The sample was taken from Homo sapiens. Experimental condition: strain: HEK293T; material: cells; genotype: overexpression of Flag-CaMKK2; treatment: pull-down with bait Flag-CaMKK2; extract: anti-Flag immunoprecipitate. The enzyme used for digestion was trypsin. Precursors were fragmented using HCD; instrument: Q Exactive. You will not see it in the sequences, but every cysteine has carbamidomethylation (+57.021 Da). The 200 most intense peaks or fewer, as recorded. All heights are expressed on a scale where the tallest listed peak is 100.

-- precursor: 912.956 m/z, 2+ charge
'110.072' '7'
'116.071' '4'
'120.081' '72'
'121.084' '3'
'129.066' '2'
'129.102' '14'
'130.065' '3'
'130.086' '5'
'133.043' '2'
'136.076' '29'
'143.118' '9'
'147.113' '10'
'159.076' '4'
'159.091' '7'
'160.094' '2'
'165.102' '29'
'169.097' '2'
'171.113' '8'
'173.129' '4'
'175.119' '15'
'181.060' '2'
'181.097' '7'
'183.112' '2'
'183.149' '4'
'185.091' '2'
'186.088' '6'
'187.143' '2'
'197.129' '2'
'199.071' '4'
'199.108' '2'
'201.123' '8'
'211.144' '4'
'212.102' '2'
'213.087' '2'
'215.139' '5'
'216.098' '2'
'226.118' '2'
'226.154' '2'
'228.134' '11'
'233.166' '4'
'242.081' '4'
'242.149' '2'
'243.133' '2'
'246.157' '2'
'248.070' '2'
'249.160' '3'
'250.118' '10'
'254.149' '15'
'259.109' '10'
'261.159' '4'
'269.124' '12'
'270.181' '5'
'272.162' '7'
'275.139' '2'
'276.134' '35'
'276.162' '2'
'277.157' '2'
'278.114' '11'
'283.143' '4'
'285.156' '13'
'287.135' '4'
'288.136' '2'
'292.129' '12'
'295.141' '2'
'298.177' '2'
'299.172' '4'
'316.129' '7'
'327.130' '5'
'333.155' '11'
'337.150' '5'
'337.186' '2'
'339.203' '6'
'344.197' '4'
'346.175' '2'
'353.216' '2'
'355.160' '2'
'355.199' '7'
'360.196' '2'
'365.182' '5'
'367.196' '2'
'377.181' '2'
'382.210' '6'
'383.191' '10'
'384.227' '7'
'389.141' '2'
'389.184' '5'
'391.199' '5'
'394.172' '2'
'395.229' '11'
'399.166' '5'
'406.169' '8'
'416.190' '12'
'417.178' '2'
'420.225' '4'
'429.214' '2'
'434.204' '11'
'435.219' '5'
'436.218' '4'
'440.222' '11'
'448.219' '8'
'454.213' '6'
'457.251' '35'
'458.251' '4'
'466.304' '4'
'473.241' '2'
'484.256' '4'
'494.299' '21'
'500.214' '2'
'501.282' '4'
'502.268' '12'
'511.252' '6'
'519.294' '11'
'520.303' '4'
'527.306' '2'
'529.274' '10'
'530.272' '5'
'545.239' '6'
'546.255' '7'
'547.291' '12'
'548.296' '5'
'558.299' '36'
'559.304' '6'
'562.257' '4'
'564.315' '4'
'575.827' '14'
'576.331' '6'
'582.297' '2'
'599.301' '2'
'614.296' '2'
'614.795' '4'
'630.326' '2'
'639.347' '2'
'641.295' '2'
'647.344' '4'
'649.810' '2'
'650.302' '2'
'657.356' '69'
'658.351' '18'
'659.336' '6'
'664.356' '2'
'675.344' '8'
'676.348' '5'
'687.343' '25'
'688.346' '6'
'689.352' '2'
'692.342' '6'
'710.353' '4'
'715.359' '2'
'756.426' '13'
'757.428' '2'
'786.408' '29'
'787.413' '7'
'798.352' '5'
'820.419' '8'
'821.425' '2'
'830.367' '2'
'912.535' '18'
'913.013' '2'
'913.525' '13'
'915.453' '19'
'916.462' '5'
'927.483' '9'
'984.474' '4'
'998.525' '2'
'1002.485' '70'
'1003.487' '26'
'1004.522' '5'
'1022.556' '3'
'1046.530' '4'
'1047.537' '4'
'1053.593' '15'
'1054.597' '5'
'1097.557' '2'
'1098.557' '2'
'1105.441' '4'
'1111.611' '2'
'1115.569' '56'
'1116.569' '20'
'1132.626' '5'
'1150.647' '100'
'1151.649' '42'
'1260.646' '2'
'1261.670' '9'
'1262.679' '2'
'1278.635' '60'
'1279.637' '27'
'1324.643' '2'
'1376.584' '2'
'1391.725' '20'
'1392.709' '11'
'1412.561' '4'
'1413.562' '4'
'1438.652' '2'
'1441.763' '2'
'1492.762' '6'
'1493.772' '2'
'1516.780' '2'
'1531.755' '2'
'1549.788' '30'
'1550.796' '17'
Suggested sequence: FQGTLYLSEVETPNAR
Confidence: 0.99
PTMs: none | Molecular formula: C81H125N21O27 | Calculated mass: 1823.9054 Da | Neutral mass: 1823.897 Da | Residues whose order the peaks leave open: F1-Q2
Fragment ions:
120.081,immonium F
121.084,immonium F 13C
136.076,immonium Y
159.076,internal GT
171.113,internal TP-CO
173.129,internal LS-CO
175.119,y(1)
181.097,internal TP-H2O
183.112,internal LS-H2O
186.088,internal QG
187.143,internal TL-CO
197.129,internal TL-H2O
199.108,internal TP
201.123,internal LS
212.102,internal PN
215.139,internal TL
246.157,y(2)
249.160,internal LY-CO
254.149,internal GTL-H2O
259.109,b(2)-NH3
269.124,internal QGT-H2O
272.162,internal GTL
276.134,b(2)
277.157,internal LY
287.135,internal QGT
288.136,internal QGT 13C
316.129,b(3)-NH3
333.155,b(3)
360.196,y(3)
416.190,b(4)-H2O
417.178,b(4)-NH3
434.204,b(4)
440.222,y(4)-NH3
457.251,y(4)
458.251,y(4) 13C
519.294,a(5)
529.274,b(5)-H2O
530.272,b(5)-H2O 13C
547.291,b(5)
548.296,b(5) 13C
558.299,y(5)
559.304,y(5) 13C
687.343,y(6)
688.346,y(6) 13C
689.352,y(6) 13C2
692.342,b(6)-H2O
710.353,b(6)
786.408,y(7)
787.413,y(7) 13C
915.453,y(8)
916.462,y(8) 13C
984.474,y(9)-H2O
1002.485,y(9)
1003.487,y(9) 13C
1097.557,y(10)-H2O
1098.557,y(10)-H2O 13C
1115.569,y(10)
1116.569,y(10) 13C
1278.635,y(11)
1279.637,y(11) 13C
1391.725,y(12)
1492.762,y(13)
1493.772,y(13) 13C
1549.788,y(14)
1550.796,y(14) 13C